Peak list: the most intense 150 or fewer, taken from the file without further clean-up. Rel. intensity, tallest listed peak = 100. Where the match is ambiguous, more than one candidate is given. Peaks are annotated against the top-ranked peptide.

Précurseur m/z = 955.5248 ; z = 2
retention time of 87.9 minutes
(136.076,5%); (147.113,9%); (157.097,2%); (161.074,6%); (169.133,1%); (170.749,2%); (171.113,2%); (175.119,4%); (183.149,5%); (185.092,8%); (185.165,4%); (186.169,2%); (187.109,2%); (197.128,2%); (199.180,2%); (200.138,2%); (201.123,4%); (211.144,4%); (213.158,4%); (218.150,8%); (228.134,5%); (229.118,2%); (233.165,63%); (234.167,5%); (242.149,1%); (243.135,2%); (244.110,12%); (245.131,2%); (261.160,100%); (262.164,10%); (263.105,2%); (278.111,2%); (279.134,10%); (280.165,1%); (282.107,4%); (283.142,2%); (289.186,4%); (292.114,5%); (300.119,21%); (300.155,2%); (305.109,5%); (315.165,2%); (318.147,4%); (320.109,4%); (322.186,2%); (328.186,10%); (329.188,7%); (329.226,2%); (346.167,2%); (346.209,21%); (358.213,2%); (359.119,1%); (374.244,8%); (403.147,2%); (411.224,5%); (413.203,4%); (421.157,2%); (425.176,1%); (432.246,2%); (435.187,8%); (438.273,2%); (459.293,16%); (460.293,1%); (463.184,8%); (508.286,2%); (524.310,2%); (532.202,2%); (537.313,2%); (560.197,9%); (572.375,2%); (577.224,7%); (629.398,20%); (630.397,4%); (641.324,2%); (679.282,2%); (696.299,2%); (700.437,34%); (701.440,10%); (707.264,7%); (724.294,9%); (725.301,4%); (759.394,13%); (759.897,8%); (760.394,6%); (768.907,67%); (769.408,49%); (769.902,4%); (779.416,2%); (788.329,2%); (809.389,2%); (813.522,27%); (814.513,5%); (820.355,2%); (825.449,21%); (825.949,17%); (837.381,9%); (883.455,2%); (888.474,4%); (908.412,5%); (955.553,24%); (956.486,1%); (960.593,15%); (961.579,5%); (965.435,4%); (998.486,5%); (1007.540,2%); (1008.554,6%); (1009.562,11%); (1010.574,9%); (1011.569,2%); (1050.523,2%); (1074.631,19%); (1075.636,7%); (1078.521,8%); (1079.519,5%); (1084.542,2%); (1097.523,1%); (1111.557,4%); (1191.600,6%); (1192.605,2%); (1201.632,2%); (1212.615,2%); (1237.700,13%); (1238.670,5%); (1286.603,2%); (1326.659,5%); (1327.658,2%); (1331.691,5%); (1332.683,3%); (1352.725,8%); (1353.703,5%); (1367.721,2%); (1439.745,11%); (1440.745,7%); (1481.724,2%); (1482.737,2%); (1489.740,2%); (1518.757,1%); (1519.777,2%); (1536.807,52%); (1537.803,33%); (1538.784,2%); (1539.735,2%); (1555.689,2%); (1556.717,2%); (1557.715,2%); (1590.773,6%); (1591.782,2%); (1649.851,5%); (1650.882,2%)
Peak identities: Imm-Y (136.076) | y(1) (147.113) | internal PS-CO (157.097) | internal GI (171.113) | internal LP-CO (183.149) | internal PS (185.092) | y(2)-H2O (200.138) | y(2)-NH3 (201.123) | internal LP (211.144) | y(2) (218.150) | a(2) (233.165) | a(2) isotope (234.167) | internal IAG (242.149) | b(2) (261.160) | b(2) isotope (262.164) | internal PSD-H2O (282.107) | y(3) (289.186) | internal PSD (300.119) | y(4) (346.209) | b(3) (374.244) | internal LPSD (413.203) | y(5) (459.293) | y(5) isotope (460.293) | internal PSDY (463.184) | y(6) (572.375) | internal PSDYN (577.224) | y(7) (629.398) | y(7) isotope (630.397) | y(8) (700.437) | y(8) isotope (701.440) | internal PSDYNF (724.294) | internal PSDYNF isotope (725.301) | y(15)++ (768.907) | y(15)++ isotope (769.408) | y(9) (813.522) | y(16)++ (825.449) | y(16)++ isotope (825.949) | y(10) (960.593) | y(11) (1074.631) | y(11) isotope (1075.636) | b(9) (1097.523) | y(12) (1237.700) | y(13) (1352.725) | y(14) (1439.745) | y(14) isotope (1440.745) | y(15)-NH3 (1519.777) | y(15) (1536.807) | y(15) isotope (1537.803)
Interpretation: FLLPSDYNFIAGIIGAAK
Confidence: 0.99
Modified residues: none
Calculated monoisotopic mass: 1909.0349 Da
Precursor error: +0.1 ppm
Intensity explained: 66%
Source protein: Carboxylesterase type B domain-containing protein (PSYICH_LOCUS10710, A0A9P0D2I1)
Protein positions: 381-398
Observed mass: 1909.035 Da
Residues the ladder does not order: F1-L2

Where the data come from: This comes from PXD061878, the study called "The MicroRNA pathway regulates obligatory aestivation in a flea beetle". The biological source of the sample is Psylliodes chrysocephalus. Protein digestion was performed with trypsin. The mass spectrometer used was Q Exactive, with HCD as the fragmentation method.